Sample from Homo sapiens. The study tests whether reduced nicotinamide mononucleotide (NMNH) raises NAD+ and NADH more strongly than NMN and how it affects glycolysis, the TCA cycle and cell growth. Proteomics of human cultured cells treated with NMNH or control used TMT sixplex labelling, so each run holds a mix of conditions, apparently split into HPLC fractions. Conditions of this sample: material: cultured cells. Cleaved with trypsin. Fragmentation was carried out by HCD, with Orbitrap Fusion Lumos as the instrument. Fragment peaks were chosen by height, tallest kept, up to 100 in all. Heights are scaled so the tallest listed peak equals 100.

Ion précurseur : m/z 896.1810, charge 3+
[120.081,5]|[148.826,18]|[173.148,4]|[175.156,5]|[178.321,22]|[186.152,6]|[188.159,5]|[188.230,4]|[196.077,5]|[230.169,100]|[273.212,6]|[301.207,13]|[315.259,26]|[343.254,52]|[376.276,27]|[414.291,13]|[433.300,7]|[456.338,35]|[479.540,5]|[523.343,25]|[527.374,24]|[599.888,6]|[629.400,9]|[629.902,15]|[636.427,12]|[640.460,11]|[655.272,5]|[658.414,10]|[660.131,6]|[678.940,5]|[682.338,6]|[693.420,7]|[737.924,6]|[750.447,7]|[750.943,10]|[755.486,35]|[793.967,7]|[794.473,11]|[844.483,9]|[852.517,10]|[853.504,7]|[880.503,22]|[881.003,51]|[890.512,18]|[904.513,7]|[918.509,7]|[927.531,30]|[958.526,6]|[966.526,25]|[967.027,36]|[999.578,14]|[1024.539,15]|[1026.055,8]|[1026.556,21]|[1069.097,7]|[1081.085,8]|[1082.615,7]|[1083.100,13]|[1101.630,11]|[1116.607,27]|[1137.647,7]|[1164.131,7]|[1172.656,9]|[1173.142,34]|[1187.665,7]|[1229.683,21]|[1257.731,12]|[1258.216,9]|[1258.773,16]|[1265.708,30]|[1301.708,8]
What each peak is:
376.276,y1
523.343,y2
636.427,y3
999.578,y6
1187.665,y8
1301.708,y9
880.503,y11 2+
966.526,y13 2+
1172.656,y17 2+
343.254,b1
456.338,b2
527.374,b3
640.460,b4
755.486,b5
927.531,b7
693.420,b9 2+
750.447,b10 2+
793.967,b11 2+
844.483,b12 2+
1026.055,b15 2+
1164.131,y17-NH3 2+
315.259,a1
890.512,precursor-NH3 3+
120.081,imm F
230.169,cleaved tag
750.943,b10 2+ isotope
794.473,b11 2+ isotope
967.027,y13 2+ isotope
Peptide: (tmt)-IIALDGDTK(tmt)NSTFSEIFK(tmt) - almost certain
Modifications: a TMT 6/10/11-plex tag on the N-terminus, a TMT 6/10/11-plex tag on K9 and a TMT 6/10/11-plex tag on K18 | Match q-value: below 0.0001 | From protein: Transketolase (TKT, P29401) | Organism: Homo sapiens | Measured neutral mass: 2685.521 Da